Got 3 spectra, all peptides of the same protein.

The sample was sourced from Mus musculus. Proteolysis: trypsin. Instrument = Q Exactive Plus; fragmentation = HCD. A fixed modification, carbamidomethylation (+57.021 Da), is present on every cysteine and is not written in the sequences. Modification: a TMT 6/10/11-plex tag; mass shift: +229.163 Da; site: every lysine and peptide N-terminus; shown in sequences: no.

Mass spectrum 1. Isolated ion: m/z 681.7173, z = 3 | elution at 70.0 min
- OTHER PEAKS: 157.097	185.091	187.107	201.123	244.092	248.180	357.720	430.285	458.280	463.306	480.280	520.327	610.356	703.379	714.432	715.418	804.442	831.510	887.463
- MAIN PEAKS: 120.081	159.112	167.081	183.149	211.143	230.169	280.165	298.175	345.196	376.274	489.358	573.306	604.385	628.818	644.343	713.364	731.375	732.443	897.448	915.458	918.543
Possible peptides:
* DIDASPSPLSVQDLK (secure)
Assigned peaks: 376.274 y1 | 731.375 b5 | 489.358 y2 | 573.306 b3 | 280.165 internal-SPL-H2O | 230.169 intact tag | 915.458 b7 | 604.385 y3 | 183.149 internal-PL-CO | 732.443 y4 | 644.343 b4 | 897.448 b7-H2O | 713.364 b5-H2O | 298.175 internal-SPL | 211.143 internal-PL | 345.196 b1 | 918.543 y6 | 167.081 internal-SP-H2O | 159.112 internal-SV-CO | 357.720 y4-H2O++ | 715.418 y4-NH3 | 244.092 internal-QD | 703.379 a5 | 185.091 internal-SP | 458.280 b2 | 831.510 y5 | 157.097 internal-SP-CO | 887.463 a7 | 187.107 internal-SV | 201.123 internal-LS | 430.285 a2 | 714.432 y4-H2O

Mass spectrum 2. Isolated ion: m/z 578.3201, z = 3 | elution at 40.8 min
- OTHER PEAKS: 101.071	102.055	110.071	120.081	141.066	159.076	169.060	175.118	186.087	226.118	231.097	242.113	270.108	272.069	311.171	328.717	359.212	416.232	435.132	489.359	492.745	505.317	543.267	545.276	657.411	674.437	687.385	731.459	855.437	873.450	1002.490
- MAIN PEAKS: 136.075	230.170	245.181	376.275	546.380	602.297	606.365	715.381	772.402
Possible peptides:
* EGEGLGTEGQGIK (secure)
Assigned peaks: 376.275 y1 | 546.380 y3 | 602.297 b4 | 245.181 y2++ | 230.170 intact tag | 715.381 b5 | 772.402 b6 | 489.359 y2 | 687.385 a5 | 186.087 internal-GQ | 545.276 b3 | 102.055 imm. E | 731.459 y5 | 141.066 internal-GT-H2O | 855.437 b7-H2O | 873.450 b7 | 359.212 b1 | 1002.490 b8 | 101.071 imm. Q | 159.076 internal-GT | 657.411 y4-NH3 | 674.437 y4 | 231.097 internal-TE | 416.232 b2

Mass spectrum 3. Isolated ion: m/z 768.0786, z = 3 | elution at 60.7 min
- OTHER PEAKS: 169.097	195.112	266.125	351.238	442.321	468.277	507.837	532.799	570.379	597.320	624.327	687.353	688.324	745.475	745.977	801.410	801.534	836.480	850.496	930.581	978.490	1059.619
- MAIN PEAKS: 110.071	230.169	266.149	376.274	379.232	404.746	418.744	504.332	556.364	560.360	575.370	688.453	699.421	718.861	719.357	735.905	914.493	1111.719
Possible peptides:
* M[Oxidation]NM[Oxidation]NILHQEELIAQK (secure)
Assigned peaks: 110.071 imm. H | 230.169 intact tag | 575.370 y3 | 376.274 y1 | 688.453 y4 | 914.493 b6-CH4SO | 504.332 y2 | 801.410 b5-CH4SO | 801.534 y5 | 930.581 y6 | 1059.619 y7 | 688.324 b4-CH4SO | 978.490 b6

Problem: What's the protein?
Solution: SURP and G-patch domain-containing protein 1 (Sugp1, Q8CH02).

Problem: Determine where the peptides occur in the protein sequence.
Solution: MNMNILHQEELIAQK (28-42), DIDASPSPLSVQDLK (403-417), EGEGLGTEGQGIK (575-587).

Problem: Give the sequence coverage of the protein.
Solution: 43 of 643 residues, which is 7%.